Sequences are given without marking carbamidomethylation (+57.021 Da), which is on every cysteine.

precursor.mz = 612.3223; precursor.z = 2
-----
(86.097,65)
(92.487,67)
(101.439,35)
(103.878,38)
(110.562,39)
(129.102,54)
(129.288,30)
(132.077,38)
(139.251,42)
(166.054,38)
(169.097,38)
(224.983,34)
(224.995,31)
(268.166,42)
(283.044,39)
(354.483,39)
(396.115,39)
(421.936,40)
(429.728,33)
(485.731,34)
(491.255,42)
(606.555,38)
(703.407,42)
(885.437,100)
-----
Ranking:
1. APVAPNEEQLR, probability 0.90
Molecular formula: C52H86N16O18; Monoisotopic mass: 1222.6306 Da; Mass error: -0.5 ppm; Matched intensity: 24%; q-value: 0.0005; Protein: SH2 domain-containing protein (A0A671VKZ5); Organism: Sparus aurata
Identified fragments:
-----
(86.097,65) <Imm-L/I>
(92.487,67) <n/a>
(101.439,35) <n/a>
(103.878,38) <n/a>
(110.562,39) <n/a>
(129.102,54) <n/a>
(129.288,30) <n/a>
(132.077,38) <n/a>
(139.251,42) <n/a>
(166.054,38) <n/a>
(169.097,38) <b2>
(224.983,34) <n/a>
(224.995,31) <n/a>
(268.166,42) <b3>
(283.044,39) <n/a>
(354.483,39) <n/a>
(396.115,39) <n/a>
(421.936,40) <n/a>
(429.728,33) <n/a>
(485.731,34) <n/a>
(491.255,42) <n/a>
(606.555,38) <n/a>
(703.407,42) <n/a>
(885.437,100) <y7>
-----

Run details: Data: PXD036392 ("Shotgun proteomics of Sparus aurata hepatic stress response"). Taxonomy: Sparus aurata. Sample details: material: liver; trial: net handling; time: 45 days. The peptides come from proteins digested with trypsin. The instrument was Q Exactive.